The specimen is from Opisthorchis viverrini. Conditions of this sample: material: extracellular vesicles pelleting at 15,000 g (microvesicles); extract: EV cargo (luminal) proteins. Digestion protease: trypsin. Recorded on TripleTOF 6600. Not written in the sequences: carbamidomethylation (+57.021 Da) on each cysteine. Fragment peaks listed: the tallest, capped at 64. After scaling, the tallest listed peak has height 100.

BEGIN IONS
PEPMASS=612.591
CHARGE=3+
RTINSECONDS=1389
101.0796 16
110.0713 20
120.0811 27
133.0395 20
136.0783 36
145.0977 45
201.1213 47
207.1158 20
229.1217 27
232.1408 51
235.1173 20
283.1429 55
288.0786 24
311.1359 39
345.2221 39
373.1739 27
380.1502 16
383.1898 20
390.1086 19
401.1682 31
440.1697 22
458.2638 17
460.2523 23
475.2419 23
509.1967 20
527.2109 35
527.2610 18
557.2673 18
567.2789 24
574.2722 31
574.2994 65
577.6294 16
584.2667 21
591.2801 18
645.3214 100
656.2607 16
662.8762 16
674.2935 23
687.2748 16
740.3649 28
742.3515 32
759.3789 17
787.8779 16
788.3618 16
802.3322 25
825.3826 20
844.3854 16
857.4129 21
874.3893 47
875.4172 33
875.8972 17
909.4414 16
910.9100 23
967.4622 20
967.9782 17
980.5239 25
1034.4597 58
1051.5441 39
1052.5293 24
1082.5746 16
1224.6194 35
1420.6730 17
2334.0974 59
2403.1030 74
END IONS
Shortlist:
  FYESFQCDNANDIGR (confidence 0.99)
Formula: C78H110N22O28S
Calculated mass: 1834.7581 Da
Explained intensity: 38%
Bond coverage: 11 of 14
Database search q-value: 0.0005
Measured neutral mass: 1834.751 Da
Fragment ions:
m/z 232.1408: y2
m/z 345.2221: y3
m/z 460.2523: y4
m/z 574.2994: y5
m/z 645.3214: y6
m/z 759.3789: y7
m/z 874.3893: y8
m/z 311.1359: b2
m/z 527.2109: b4
m/z 674.2935: b5
m/z 802.3322: b6
m/z 557.2673: y5-NH3
m/z 742.3515: y7-NH3
m/z 509.1967: b4-H2O
m/z 656.2607: b5-H2O
m/z 283.1429: a2
m/z 390.1086: int CDN
m/z 120.0811: imm(F)
m/z 136.0783: imm(Y)